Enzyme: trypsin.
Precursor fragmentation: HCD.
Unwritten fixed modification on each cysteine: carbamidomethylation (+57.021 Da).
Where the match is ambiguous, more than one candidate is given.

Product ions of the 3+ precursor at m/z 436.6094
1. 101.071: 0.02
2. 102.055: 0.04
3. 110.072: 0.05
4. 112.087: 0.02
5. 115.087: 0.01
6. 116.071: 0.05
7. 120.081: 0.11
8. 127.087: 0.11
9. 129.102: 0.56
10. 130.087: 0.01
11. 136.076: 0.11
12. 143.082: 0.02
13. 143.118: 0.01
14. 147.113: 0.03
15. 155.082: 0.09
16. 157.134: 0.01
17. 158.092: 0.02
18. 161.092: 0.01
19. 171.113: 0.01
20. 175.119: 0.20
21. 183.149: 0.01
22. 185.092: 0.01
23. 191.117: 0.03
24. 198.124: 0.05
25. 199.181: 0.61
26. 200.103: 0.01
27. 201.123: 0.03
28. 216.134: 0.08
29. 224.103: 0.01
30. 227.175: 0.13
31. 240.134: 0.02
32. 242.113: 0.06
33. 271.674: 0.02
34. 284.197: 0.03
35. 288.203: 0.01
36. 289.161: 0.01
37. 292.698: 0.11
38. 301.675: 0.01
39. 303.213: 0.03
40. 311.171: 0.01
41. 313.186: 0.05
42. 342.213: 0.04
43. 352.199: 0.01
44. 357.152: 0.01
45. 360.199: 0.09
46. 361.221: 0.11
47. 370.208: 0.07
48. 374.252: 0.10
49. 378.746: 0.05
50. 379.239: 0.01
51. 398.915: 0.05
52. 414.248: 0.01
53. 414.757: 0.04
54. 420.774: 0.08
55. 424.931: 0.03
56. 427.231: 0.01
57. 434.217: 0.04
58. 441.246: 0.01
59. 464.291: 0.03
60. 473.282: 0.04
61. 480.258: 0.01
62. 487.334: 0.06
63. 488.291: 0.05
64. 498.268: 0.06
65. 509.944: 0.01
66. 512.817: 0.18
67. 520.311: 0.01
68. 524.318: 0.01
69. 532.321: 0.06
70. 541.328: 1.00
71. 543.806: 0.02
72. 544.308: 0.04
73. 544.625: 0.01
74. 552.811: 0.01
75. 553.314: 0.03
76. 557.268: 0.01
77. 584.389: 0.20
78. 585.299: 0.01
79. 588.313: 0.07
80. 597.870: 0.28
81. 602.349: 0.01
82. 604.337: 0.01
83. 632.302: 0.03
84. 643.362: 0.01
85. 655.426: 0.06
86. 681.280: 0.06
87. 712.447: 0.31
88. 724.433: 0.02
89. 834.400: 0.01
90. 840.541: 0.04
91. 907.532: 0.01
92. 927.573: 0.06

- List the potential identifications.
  {"LLGPSKGAPLAKR": "99%"}

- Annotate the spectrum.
  112.087 (R-NH3 immonium); 127.087 (int. GP-CO); 143.118 (int. LG-CO); 155.082 (int. GP); 158.092 (y1-NH3); 171.113 (int. LG); 175.119 (y1); 185.092 (int. PS); 198.124 (int. SK-H2O); 199.181 (a2); 216.134 (int. SK); 224.103 (int. GPS-H2O); 227.175 (b2); 242.113 (int. GPS); 284.197 (b3); 292.698 (y5(2+)); 303.213 (y2); 313.186 (int. PSK); 342.213 (y10(3+)); 361.221 (y11(3+)); 370.208 (int. GPSK); 374.252 (y3); 398.915 (y12(3+)); 420.774 (y8(2+)); 441.246 (int. PSKGA); 464.291 (y9(2+)); 487.334 (y4); 512.817 (y10(2+)); 532.321 (y11-H2O(2+)); 541.328 (y11(2+)); 584.389 (y5); 597.870 (y12(2+)); 655.426 (y6); 712.447 (y7); 724.433 (b8); 840.541 (y8); 927.573 (y9)